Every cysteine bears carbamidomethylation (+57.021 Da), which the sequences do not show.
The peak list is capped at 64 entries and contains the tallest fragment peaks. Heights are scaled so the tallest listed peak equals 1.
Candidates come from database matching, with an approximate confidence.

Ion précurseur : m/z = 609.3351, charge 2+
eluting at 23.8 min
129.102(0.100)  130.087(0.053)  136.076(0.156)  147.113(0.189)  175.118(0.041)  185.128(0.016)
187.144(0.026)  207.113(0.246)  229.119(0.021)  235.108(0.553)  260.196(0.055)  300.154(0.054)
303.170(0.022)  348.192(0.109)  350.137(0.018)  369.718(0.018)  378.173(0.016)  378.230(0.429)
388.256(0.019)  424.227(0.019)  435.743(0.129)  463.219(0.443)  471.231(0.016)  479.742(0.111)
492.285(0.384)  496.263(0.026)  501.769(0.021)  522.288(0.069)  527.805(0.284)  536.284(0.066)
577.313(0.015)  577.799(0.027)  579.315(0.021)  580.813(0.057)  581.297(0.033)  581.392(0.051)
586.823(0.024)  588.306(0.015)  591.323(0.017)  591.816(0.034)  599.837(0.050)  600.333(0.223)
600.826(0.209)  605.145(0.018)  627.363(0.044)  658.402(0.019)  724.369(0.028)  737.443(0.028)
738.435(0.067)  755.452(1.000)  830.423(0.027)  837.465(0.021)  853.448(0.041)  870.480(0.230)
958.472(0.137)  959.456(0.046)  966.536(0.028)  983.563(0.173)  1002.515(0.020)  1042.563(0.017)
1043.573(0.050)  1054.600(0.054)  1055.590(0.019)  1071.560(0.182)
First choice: YALDPNRQIK
Estimated probability: 99%
PTMs: none | Elemental formula: C54H88N16O16 | Precursor error: -0.6 ppm | Bond coverage: 8 of 9 | Residues the ladder does not order: N6-R7
Fragment annotation: [(129.102, "y1-H2O+"), (130.087, "y1-NH3+"), (136.076, "immonium Y"), (147.113, "y1+"), (185.128, "internal-AL"), (207.113, "a2+"), (229.119, "internal-LD"), (235.108, "b2+"), (260.196, "y2+"), (300.154, "internal-ALD"), (348.192, "b3+"), (369.718, "y6-NH3++"), (378.230, "y6++"), (388.256, "y3+"), (435.743, "y7++"), (463.219, "b4+"), (471.231, "b8-NH3++"), (479.742, "b8++"), (492.285, "y8++"), (496.263, "internal-PNRQ"), (527.805, "y9++"), (536.284, "b9++"), (600.333, "prec-H2O++"), (600.826, "prec-NH3++"), (658.402, "y5+"), (755.452, "y6+"), (830.423, "b7+"), (853.448, "y7-NH3+"), (870.480, "y7+"), (958.472, "b8+"), (966.536, "y8-NH3+"), (983.563, "y8+"), (1054.600, "y9+"), (1071.560, "b9+")]

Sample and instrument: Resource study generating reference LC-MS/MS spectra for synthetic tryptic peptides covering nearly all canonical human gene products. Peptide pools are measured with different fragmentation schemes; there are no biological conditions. Conditions of this sample: run type: standard. The experiment used HCD for fragmentation. The sample consists of synthetic peptides.